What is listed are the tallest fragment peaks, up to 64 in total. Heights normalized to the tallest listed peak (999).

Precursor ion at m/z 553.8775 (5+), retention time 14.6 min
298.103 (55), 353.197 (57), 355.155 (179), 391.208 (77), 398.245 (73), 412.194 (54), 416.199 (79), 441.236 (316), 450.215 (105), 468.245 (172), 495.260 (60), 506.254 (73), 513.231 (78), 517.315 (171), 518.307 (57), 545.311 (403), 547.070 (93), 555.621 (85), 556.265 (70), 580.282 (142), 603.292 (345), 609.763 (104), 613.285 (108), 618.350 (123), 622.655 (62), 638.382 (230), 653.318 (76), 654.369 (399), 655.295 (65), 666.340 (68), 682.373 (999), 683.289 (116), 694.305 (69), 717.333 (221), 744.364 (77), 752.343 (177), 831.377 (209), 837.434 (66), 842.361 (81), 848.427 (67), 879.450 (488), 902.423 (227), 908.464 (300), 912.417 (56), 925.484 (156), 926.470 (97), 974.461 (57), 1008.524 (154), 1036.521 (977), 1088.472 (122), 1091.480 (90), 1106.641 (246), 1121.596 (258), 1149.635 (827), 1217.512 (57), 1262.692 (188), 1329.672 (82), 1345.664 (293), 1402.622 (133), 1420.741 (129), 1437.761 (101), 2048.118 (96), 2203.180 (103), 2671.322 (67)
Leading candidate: RQLFHPEQLITGKEDAANNYARGH
Confidence in the match: very high, 99%
Chemical formula: C120H185N39O37; Calculated monoisotopic mass: 2764.3794 Da; Mass error: -10.2 ppm; Intensity explained: 51%; Measured neutral mass: 2764.351 Da
Marked peaks: 355.155 is internal PEQ; 391.208 is internal YAR; 398.245 is b3; 416.199 is y7++; 468.245 is internal PEQL; 495.260 is internal LFHP; 517.315 is a4; 545.311 is b4; 603.292 is y5; 654.369 is a5; 682.373 is b5; 717.333 is y6; 752.343 is y14++; 831.377 is y7; 902.423 is y8; 908.464 is b7; 1008.524 is a8; 1036.521 is b8; 1088.472 is y10; 1217.512 is y11; 1262.692 is b10; 1402.622 is y13; 1420.741 is b12

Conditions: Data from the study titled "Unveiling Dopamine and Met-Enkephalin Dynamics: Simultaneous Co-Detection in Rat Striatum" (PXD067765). The sample under study is from Rattus norvegicus. The sample: material: striatal slice releasate; extract: C18 microbead capture. Protease digestion: not performed. Mass spectrometer: timsTOF Pro 2.